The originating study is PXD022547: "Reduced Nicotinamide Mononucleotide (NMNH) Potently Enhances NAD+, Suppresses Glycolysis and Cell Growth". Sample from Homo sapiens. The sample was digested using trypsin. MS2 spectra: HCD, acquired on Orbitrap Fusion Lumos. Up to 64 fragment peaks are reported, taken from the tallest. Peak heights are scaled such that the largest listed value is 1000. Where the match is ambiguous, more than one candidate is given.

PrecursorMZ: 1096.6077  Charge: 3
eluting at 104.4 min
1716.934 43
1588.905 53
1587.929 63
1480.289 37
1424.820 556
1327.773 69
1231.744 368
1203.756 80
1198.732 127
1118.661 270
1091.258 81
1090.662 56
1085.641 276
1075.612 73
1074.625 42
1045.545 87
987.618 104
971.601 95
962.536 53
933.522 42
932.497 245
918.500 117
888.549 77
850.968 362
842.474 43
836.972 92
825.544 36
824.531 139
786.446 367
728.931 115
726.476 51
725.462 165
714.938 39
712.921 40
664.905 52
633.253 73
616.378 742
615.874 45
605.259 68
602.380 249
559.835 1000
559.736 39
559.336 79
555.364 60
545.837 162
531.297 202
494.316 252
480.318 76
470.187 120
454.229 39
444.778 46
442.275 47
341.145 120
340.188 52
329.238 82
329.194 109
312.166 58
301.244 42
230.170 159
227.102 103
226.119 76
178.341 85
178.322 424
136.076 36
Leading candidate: [TMT6plex]-VSDK[TMT6plex]VMIPQDEYPEINFVGLLIGPR, almost certain, 99%
Modified residues: a TMT 6/10/11-plex tag on the N-terminus and a TMT 6/10/11-plex tag on K4 | Theoretical neutral mass: 3286.8041 Da | Mass error: -0.9 ppm | Cleavages seen: 20 of 24 | Protein match: Splicing factor 1 (SF1, Q15637) | Protein positions: 136-160 | Protein's organism: Homo sapiens | Order not shown by the fragments: S2-D3, G19-L20, G23-R25
Assigned peaks:
136.076,imm(Y)
226.119,internal PQ
227.102,internal PE
230.170,whole tag
301.244,a1
312.166,y3-NH3
329.194,y3
329.238,b1
340.188,internal PEI
341.145,internal PQD
442.275,y4
444.778,b4²⁺
454.229,internal IPQD
470.187,internal PQDE
494.316,b5²⁺
531.297,b3
555.364,y5
559.835,b6²⁺
616.378,b7²⁺
633.253,internal PQDEY
664.905,b8²⁺
712.921,y13²⁺
725.462,y7
728.931,b9²⁺
786.446,b10²⁺
824.531,y8
850.968,b11²⁺
888.549,b4
932.497,b12²⁺
971.601,y9
987.618,b5
1045.545,b14²⁺
1085.641,y10
1090.662,a6
1118.661,b6
1198.732,y11
1203.756,a7
1231.744,b7
1327.773,y12
1424.820,y13
1716.934,y15